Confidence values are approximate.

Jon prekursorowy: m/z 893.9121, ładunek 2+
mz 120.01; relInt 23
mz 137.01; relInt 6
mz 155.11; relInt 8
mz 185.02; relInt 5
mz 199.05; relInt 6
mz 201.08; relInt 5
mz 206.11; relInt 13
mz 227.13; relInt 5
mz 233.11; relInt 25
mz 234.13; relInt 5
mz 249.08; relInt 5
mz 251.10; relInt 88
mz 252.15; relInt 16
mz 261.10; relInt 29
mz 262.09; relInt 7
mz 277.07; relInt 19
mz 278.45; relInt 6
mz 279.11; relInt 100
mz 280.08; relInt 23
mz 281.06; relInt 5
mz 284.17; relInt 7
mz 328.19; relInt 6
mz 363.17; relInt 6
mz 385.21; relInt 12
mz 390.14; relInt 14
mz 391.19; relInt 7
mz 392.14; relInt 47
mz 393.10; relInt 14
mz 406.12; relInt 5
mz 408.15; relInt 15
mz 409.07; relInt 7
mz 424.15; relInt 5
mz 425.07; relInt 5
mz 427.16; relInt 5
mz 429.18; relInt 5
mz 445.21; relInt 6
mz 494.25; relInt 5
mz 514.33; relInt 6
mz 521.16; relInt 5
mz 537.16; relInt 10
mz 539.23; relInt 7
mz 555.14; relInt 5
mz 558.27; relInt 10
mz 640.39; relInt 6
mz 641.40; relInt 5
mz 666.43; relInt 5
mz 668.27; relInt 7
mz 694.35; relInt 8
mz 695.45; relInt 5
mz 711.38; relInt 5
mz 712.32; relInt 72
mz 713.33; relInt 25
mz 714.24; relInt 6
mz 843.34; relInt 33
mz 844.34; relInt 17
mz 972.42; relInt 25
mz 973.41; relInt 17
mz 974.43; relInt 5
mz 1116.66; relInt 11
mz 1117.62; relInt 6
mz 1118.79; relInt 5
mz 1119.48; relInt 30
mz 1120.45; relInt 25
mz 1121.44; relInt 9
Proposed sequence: MFLFEFEMPTETEK[Label:13C(6)15N(2)] (99%)
Formula: C76[13C]6H119N13[15N]2O25S2 | Calculated monoisotopic mass: 1785.8085 Da | Error: +0.6 ppm | Explained intensity: 65% | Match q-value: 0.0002 | Protein match: Probable circularly permuted 1,3-beta-glucanase YJL171C (TOH1, P46992) | Position in protein: 205-218 | Observed mass: 1785.810 Da | Order taken from the database: M1-F2, P9-T10
Peak labels: 120.01 is Imm-F; 137.01 is y1-H2O; 155.11 is y1; 251.10 is a2; 261.10 is b2-H2O; 279.11 is b2; 284.17 is y2; 385.21 is y3; 392.14 is b3; 393.10 is b3 M+1; 514.33 is y4; 521.16 is b4-H2O; 539.23 is b4; 640.39 is a5; 668.27 is b5; 694.35 is y6-H2O; 712.32 is y6; 713.33 is y6 M+1; 843.34 is y7; 844.34 is y7 M+1; 972.42 is y8; 973.41 is y8 M+1; 1119.48 is y9; 1120.45 is y9 M+1

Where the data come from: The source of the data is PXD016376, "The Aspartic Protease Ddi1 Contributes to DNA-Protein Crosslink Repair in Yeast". Species of origin: Saccharomyces cerevisiae. Conditions of this sample: material: chromatin fraction. The digesting enzyme was trypsin. Recorded with HCD fragmentation (instrument: Orbitrap Fusion). Fragment m/z values are accurate only to about 0.5.